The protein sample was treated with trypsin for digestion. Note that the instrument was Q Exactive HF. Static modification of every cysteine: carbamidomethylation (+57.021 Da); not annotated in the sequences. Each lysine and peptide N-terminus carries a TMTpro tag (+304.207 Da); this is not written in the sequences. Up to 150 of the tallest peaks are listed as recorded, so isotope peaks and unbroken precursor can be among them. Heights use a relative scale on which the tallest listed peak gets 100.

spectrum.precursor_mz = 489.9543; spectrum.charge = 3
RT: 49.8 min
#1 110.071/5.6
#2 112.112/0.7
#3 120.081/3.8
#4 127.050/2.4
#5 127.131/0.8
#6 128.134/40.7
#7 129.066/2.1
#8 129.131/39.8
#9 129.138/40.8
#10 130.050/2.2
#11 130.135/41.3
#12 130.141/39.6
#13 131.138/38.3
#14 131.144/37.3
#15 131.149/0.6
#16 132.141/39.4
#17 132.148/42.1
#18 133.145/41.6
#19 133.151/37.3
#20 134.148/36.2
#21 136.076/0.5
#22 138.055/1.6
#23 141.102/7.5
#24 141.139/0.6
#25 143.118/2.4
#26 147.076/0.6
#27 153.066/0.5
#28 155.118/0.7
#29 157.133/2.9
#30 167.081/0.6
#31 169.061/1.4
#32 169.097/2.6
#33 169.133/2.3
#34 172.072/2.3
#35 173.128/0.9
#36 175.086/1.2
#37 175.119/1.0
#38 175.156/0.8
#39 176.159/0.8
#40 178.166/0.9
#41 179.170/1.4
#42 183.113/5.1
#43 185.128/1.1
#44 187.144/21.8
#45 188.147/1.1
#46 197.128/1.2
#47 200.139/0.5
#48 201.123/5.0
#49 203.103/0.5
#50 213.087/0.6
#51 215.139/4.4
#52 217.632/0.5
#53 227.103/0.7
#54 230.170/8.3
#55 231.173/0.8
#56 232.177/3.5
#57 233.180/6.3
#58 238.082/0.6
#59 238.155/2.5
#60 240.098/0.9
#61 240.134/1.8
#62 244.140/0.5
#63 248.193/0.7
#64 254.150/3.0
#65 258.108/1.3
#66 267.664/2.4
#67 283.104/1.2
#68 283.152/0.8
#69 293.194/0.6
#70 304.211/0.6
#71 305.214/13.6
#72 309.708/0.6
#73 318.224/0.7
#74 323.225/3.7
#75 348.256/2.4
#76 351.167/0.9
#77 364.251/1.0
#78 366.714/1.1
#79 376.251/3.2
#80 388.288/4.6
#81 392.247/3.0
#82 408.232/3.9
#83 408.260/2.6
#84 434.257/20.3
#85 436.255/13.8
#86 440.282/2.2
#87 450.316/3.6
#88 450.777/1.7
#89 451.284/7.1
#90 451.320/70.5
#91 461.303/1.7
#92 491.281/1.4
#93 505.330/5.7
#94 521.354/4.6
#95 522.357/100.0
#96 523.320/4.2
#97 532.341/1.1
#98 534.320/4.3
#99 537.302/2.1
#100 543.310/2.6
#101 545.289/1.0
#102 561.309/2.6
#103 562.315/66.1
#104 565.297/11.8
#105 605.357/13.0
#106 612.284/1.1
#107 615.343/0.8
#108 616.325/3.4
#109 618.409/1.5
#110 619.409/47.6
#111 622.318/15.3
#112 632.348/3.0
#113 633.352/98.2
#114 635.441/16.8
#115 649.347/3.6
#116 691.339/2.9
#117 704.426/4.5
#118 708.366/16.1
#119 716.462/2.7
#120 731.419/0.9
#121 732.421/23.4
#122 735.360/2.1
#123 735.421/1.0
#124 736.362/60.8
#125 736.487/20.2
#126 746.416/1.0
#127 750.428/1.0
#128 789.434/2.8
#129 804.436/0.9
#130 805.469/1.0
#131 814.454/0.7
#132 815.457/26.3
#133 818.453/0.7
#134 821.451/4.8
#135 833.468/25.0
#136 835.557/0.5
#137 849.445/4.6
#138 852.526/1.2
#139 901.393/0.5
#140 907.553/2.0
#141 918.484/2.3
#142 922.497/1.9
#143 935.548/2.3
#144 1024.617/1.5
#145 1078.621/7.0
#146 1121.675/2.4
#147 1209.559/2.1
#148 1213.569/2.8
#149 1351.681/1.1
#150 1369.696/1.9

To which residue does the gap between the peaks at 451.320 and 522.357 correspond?
The gap amounts to 71.037; the matching residue is alanine (A) at residue mass 71.037.

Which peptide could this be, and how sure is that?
{"MEGNLPAK": 0.99}

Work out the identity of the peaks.
522.357: y2; 451.320: y1; 736.362: b4; 619.409: y3; 132.148: reporter ion; 133.145: reporter ion; 130.135: reporter ion; 129.138: reporter ion; 128.134: reporter ion; 129.131: reporter ion; 130.141: reporter ion; 132.141: reporter ion; 131.138: reporter ion; 131.144: reporter ion; 133.151: reporter ion; 134.148: reporter ion; 708.366: a4; 622.318: b3; 436.255: b1; 305.214: tag ion; 565.297: b2; 505.330: y2-NH3; 821.451: a5; 849.445: b5; 408.260: a1; 537.302: a2; 127.131: reporter ion; 131.149: reporter ion

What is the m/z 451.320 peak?
m/z 451.320 corresponds to y1, i.e. the last residue (K), charge 1+.

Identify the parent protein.
G protein-activated inward rectifier potassium channel 1 (Kcnj3, P63251), residues 484 to 491.